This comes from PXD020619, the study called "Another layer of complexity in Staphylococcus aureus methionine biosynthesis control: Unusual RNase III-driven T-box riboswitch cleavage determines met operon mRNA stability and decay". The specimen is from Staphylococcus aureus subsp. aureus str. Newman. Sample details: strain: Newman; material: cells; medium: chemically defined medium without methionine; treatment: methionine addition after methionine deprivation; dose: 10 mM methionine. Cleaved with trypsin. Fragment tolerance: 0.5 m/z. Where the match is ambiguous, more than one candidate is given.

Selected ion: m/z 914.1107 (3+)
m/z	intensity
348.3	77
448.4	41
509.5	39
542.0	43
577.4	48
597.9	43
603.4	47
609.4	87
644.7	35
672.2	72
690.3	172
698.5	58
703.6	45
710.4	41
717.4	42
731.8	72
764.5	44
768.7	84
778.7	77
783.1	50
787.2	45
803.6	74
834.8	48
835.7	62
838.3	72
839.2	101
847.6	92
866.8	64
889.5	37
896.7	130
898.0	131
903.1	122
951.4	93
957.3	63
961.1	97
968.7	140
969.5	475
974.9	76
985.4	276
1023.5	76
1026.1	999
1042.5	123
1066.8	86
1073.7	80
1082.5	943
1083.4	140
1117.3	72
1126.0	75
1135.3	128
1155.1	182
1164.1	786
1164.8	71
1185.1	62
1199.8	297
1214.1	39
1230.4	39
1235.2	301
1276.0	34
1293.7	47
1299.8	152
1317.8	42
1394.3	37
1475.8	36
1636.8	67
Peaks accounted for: y8+ at 968.7; y10++ +IK[Label:13C(6)15N(2)] at 609.4; y12++ +SE at 717.4; y13++ +M at 783.1; y14++ +E at 847.6; y16++ +DE at 969.5; y17++ +L at 1026.1; y18++ +L at 1082.5; y19++ +Y at 1164.1; y20++ +A at 1199.8; y21++ +A at 1235.2; y22++ +E at 1299.8; b6+ at 577.4; b7+ +L at 690.3; b8+ +L at 803.6; b15+ at 1636.8; b23++ at 1293.7; y8-NH3+ at 951.4; y15-H2O++ at 903.1; y18-H2O++ at 1073.7; y19-H2O++ at 1155.1; b21-H2O++ at 1185.1
Likeliest peptide: AAEAAYLLDEEMSEIK[Label:13C(6)15N(2)]DEIQEAQK[Label:13C(6)15N(2)] (99%)
Elemental formula: C104[13C]12H186N24[15N]4O45S; Taxon: Staphylococcus aureus; Neutral mass: 2739.310 Da; Residues whose order the peaks leave open: D9-E10, S13-E14, D17-Q23